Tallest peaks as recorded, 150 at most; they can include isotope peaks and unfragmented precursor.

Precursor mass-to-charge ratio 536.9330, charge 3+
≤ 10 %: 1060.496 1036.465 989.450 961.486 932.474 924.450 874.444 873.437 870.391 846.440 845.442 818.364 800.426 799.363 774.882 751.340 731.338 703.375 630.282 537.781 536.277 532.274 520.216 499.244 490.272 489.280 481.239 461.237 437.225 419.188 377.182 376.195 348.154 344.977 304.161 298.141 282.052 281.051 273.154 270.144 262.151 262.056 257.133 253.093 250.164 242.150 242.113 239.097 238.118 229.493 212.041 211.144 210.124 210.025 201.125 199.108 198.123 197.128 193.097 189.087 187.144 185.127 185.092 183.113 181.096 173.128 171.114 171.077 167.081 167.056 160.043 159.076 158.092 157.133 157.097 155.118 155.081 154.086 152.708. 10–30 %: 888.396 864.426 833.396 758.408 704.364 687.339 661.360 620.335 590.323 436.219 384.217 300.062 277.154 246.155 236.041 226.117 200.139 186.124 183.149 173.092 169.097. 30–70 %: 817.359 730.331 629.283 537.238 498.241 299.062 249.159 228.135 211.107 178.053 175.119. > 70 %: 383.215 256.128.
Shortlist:
- (+57.02)-SKYLATASTMDHAR (60%)
- SK(+57.02)YLATASTMDHAR (10%)
The peaks do not settle the modification site.
Observed mass: 1607.777 Da
Peak identities (top candidate):
m/z 175.119: y1+ +R
m/z 246.155: y2+ +A
m/z 383.215: y3+ +H
m/z 498.241: y4+ +D
m/z 629.283: y5+ +M
m/z 730.331: y6+ +T
m/z 817.359: y7+ +S
m/z 888.396: y8+ +A
m/z 989.450: y9+ +T
m/z 1060.496: y10+ +A
m/z 273.154: b2+ +(+57.02)-SK
m/z 436.219: b3+ +Y
m/z 620.335: b5+ +LA
m/z 158.092: y1-NH3+
m/z 870.391: y8-H2O+
m/z 256.128: b2-NH3+
m/z 419.188: b3-NH3+
m/z 532.274: b4-NH3+
m/z 703.375: b6-H2O+
m/z 704.364: b6-NH3+
m/z 257.133: b2-NH3+ M+1
m/z 384.217: y3+ M+1
m/z 437.225: b3+ M+1
m/z 499.244: y4+ M+1
m/z 630.282: y5+ M+1
m/z 731.338: y6+ M+1
m/z 818.364: y7+ M+1

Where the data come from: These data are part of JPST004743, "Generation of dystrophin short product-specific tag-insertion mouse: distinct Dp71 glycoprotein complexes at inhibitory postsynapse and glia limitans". Taxon: Mus musculus. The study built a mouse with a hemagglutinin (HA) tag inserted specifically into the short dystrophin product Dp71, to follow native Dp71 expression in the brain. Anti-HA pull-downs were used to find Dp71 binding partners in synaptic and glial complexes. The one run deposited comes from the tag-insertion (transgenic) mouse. Protease: trypsin. Instrument: Q Exactive; fragmentation: HCD.